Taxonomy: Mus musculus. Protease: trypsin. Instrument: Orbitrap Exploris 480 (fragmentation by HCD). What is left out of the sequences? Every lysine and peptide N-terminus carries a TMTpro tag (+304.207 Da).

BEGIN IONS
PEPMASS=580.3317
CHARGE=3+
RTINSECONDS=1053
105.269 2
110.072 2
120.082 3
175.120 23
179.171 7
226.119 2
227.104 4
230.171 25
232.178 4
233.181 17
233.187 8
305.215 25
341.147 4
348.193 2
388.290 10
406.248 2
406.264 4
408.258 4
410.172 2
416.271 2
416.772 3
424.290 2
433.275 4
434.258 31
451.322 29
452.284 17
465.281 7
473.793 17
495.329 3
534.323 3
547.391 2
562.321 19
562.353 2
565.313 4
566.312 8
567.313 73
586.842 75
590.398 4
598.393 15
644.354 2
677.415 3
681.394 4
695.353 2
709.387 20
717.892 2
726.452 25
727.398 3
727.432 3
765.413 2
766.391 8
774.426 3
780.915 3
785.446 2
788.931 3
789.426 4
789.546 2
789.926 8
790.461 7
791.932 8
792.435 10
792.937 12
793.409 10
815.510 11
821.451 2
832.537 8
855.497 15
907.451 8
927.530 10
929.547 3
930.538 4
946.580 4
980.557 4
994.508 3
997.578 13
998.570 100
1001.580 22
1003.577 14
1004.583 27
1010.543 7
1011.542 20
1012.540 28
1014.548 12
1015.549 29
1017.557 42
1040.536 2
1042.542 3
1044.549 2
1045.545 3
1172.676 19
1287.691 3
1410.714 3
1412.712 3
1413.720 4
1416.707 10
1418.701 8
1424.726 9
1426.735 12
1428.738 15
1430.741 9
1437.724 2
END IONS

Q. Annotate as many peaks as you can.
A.
| m/z | ion |
|---|---|
| 120.082 | F immonium |
| 175.120 | y1 |
| 305.215 | whole tag |
| 341.147 | int. PEN |
| 408.258 | y4-NH3^2 |
| 416.772 | y4^2 |
| 424.290 | a1 |
| 452.284 | b1 |
| 465.281 | y5-NH3^2 |
| 473.793 | y5^2 |
| 567.313 | b2 |
| 586.842 | y7^2 |
| 590.398 | y2-NH3 |
| 644.354 | y8^2 |
| 765.413 | a4 |
| 774.426 | b8-NH3^2 |
| 793.409 | b4 |
| 815.510 | y4-NH3 |
| 832.537 | y4 |
| 907.451 | b5 |
| 929.547 | y5-NH3 |
| 946.580 | y5 |
| 998.570 | int. PENPQK |
| 1172.676 | y7 |

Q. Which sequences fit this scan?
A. FDPENPQKR
Probability correct: 98%

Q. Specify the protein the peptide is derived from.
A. Cytochrome P450 CYP4F16 (Cyp4f16, Q99N17), residues 445 to 453; number of other genes with the same peptide: 2.

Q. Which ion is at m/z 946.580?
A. You are looking at y5 at m/z 946.580, which corresponds to the last 5 residues (NPQKR), charge 1+.

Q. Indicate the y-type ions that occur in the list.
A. y1, y4, y5, y7 and y8.

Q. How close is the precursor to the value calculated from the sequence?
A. The calculated m/z comes out at 580.3292, for an error of +4.2 ppm.